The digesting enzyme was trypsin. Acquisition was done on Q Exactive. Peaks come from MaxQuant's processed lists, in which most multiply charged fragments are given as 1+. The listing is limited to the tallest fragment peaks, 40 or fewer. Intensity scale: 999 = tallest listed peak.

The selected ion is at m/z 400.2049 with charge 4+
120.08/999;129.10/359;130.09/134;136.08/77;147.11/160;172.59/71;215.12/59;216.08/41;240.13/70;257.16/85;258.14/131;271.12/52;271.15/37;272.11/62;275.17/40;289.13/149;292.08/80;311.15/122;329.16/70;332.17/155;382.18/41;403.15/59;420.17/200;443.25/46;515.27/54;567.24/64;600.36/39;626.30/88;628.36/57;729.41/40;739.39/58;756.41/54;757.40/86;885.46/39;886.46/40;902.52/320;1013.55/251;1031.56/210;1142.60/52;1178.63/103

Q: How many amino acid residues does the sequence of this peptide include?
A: 12 residues in total.

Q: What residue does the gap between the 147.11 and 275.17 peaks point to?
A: The residue matching the gap of 128.06 is glutamine (Q), residue mass 128.06.

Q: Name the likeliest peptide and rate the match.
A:
1. KC[Carbamidomethyl]MFENRPFLQK (prob. 99%)

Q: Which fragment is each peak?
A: 120.08: imm F; 129.10: y1-18; 902.52: y7; 1013.55: y8-18; 1031.56: y8; 420.17: b3; 147.11: y1; 289.13: b2; 130.09: y1-17; 258.14: y2-17; 1178.63: y9; 257.16: y2-18; 292.08: int. C[Carbamidomethyl]M; 567.24: b4; 272.11: b2-17; 403.15: b3-17; 515.27: int. NRPF; 271.12: b2-18; 443.25: y7-17^2+; 275.17: y2; 271.15: int. NR

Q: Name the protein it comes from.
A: Uncharacterized protein (NEMVEDRAFT_v1g244734, A7SEN9), residues 112 to 123.

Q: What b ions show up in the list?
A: b2, b3 and b4.

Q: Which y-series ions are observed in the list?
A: y1, y2, y7, y8 and y9.

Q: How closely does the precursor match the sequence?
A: m/z calculated: 400.2049. Resulting error: 0.0 ppm.